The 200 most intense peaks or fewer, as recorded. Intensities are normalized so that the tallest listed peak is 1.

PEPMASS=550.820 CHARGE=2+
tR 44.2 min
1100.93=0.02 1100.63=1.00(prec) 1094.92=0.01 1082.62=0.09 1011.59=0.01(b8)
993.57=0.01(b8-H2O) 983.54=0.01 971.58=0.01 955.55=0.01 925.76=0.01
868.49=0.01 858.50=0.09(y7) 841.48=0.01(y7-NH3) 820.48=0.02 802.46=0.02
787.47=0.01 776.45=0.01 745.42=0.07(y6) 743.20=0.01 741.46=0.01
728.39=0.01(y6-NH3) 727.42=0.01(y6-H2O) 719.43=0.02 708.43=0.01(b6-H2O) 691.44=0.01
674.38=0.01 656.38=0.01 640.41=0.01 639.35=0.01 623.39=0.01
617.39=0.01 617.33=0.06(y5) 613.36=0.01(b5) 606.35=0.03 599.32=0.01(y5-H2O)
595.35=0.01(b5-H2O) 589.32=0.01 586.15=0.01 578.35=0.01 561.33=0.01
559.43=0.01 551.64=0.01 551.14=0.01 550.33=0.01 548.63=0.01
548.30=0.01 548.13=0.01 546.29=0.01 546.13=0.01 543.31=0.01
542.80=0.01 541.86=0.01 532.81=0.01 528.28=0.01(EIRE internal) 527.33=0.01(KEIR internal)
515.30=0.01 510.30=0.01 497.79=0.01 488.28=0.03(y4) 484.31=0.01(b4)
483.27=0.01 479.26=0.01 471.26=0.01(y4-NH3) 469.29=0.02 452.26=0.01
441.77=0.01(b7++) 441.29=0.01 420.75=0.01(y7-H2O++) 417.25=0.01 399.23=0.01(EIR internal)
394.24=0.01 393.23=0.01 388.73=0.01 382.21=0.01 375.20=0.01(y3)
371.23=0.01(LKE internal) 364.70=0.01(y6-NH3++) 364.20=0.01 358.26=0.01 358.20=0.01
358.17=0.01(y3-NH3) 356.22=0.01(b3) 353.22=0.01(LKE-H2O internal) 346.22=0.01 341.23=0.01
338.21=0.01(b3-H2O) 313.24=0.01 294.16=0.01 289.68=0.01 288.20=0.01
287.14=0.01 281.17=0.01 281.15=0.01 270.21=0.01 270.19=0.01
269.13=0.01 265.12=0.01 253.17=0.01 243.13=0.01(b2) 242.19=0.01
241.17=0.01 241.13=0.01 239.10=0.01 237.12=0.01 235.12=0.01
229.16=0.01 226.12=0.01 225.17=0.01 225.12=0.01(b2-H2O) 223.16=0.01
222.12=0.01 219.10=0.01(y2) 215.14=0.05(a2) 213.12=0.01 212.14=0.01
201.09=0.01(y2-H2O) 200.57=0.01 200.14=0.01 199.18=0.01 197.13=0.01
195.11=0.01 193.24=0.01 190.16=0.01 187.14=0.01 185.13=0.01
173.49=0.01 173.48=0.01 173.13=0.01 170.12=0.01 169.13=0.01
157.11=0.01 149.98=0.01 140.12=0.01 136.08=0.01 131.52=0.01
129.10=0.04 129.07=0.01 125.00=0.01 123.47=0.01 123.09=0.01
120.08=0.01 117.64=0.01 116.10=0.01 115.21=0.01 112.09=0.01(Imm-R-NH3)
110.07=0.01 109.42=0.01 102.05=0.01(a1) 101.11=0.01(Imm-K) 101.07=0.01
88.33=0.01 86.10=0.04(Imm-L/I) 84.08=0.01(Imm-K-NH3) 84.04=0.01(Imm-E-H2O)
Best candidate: EILKEIREA - 99%
Mods: none
Theoretical neutral mass: 1099.6237 Da
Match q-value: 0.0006
Probably co-isolated: RLAQHITYV (2+), giving 270.19 is b2, 281.15 is y2, 341.23 is b3, 469.29 is b4, 606.35 is b5, 719.43 is b6, 820.48 is b7, 983.54 is b8

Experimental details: Sample organism: Homo sapiens. The analysis was done without digesting the sample with a protease. The measurements were made on Orbitrap Fusion.